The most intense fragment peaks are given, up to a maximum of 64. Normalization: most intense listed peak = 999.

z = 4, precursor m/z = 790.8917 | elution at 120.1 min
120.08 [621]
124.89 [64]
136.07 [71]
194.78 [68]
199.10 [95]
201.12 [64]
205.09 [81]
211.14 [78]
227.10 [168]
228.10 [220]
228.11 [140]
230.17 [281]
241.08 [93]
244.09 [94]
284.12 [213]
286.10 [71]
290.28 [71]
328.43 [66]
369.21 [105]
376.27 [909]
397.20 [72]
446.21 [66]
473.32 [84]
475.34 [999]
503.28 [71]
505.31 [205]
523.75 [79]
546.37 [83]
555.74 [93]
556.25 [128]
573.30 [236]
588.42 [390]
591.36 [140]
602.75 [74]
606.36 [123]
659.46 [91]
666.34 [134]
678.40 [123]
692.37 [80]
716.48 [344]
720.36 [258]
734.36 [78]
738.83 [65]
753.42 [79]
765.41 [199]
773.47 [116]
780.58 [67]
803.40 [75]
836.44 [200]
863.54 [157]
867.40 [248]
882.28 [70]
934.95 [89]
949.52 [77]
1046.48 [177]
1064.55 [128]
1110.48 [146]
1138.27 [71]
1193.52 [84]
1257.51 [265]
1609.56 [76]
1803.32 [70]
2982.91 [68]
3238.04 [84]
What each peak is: {"376.27": "y1 +K[TMT6plex]", "475.34": "y2 +V", "588.42": "y3 +L", "659.46": "y4 +A", "716.48": "y5 +G", "863.54": "y6 +F", "573.30": "b3 +[TMT6plex]-DLD", "720.36": "b4 +F", "867.40": "b5 +M[Oxidation]", "1110.48": "b7 +QD", "1257.51": "b8 +M[Oxidation]", "803.40": "b5-CH4SO", "1046.48": "b7-CH4SO", "1193.52": "b8-CH4SO", "692.37": "a4", "199.10": "internal-PE-CO", "205.09": "internal-FG", "227.10": "internal-PE", "244.09": "internal-QD", "284.12": "internal-PEG", "397.20": "internal-PEGL", "120.08": "imm F", "230.17": "whole tag"}
Likeliest peptide: [TMT6plex]-DLDFM[Oxidation]QDM[Oxidation]PEGLLLDSDTFGALVK[TMT6plex] [0.90]
Mods: a TMT 6/10/11-plex tag on the N-terminus, oxidation on M5, oxidation on M8 and a TMT 6/10/11-plex tag on K24
Formula: C134[13C]8H224N28[15N]2O46S2
Monoisotopic mass: 3159.5762 Da
Mass error: -12.2 ppm
Cleavages seen: 11 of 23
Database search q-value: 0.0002
Protein's organism: Mus musculus

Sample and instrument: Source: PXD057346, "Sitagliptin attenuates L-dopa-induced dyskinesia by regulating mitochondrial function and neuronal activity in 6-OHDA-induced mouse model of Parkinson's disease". Species: Mus musculus. Sample details: run type: fraction series; material: striatum; mixed conditions: vehicle + L-dopa and sitagliptin + L-dopa; fraction: fraction 03. The protease here was trypsin. Note that the data were acquired on Orbitrap Exploris 240 with HCD fragmentation.